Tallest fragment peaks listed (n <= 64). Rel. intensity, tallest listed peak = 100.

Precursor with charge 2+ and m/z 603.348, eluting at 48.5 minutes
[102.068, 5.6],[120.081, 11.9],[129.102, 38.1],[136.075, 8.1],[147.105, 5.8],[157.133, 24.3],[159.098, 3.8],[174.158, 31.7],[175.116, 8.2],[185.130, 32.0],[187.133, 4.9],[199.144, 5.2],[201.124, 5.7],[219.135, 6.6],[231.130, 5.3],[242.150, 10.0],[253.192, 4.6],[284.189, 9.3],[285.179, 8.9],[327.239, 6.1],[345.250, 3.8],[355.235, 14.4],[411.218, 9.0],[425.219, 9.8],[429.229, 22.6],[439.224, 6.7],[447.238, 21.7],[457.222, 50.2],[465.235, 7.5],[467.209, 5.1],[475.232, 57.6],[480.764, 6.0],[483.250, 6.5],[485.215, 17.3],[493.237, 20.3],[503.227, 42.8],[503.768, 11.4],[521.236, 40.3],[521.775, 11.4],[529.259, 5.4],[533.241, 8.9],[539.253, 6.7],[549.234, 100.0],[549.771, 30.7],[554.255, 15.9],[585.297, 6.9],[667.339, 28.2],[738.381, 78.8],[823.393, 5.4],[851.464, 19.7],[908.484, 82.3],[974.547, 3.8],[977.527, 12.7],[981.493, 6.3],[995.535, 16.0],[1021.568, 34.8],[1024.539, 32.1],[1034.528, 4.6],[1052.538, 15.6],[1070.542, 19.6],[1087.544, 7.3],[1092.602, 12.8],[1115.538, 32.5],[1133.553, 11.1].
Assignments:
m/z 175.12: y1
m/z 425.22: y3
m/z 554.26: y4
m/z 667.34: y5
m/z 738.38: y6
m/z 851.46: y7
m/z 908.48: y8
m/z 1021.57: y9
m/z 1092.60: y10
m/z 185.13: b2
m/z 355.24: b4
m/z 157.13: a2
m/z 327.24: a4
m/z 242.15: ALG internal
m/z 136.08: imm Y
Peptide call: LALGIALESYR
Confidence: very high
Calculated monoisotopic mass: 1204.6816 Da | Explained intensity: 32% | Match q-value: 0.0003 | Measured neutral mass: 1204.681 Da

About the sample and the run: The digesting enzyme was trypsin.